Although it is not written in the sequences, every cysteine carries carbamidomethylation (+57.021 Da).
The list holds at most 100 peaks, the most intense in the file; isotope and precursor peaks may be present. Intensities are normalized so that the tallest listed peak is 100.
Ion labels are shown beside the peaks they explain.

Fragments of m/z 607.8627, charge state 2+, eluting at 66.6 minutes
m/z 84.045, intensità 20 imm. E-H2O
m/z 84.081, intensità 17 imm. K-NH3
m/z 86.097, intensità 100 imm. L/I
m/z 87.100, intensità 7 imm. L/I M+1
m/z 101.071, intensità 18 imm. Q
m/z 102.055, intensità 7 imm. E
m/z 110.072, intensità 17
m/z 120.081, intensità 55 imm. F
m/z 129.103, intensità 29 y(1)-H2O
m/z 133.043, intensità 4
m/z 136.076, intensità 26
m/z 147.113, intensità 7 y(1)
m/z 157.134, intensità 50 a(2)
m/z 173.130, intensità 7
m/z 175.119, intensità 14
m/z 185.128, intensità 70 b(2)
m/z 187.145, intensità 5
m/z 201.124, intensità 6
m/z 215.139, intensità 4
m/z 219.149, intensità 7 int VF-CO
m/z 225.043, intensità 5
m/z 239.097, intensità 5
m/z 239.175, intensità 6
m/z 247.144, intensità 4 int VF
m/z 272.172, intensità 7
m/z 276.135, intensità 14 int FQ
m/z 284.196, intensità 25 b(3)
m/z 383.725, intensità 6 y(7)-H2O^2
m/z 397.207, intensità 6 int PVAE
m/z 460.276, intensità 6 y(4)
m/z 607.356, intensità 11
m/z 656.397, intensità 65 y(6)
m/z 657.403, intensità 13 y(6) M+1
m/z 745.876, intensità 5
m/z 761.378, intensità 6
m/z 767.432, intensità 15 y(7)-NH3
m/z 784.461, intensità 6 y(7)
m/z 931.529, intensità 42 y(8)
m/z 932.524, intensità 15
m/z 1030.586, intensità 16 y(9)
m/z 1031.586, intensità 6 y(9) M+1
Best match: ALVFQPVAELK
Chance of being right: 99%
Competing matches: nothing close
Formula: C58H95N13O15; Precursor error: +3.1 ppm; Share of listed intensity explained: 81%; Backbone bonds with an ion: 6 of 10; Protein match: ATP-dependent 6-phosphofructokinase, muscle type (PFKM, P08237); Protein's organism: Homo sapiens; Measured neutral mass: 1213.711 Da

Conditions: Species listed for the study: Homo sapiens and Mus musculus. Recorded for this sample: material: fetal cortex; time: third trimester; extract: postsynaptic density fraction. Enzyme: trypsin. Mass spectrometer: Q Exactive. Fragmentation method: HCD.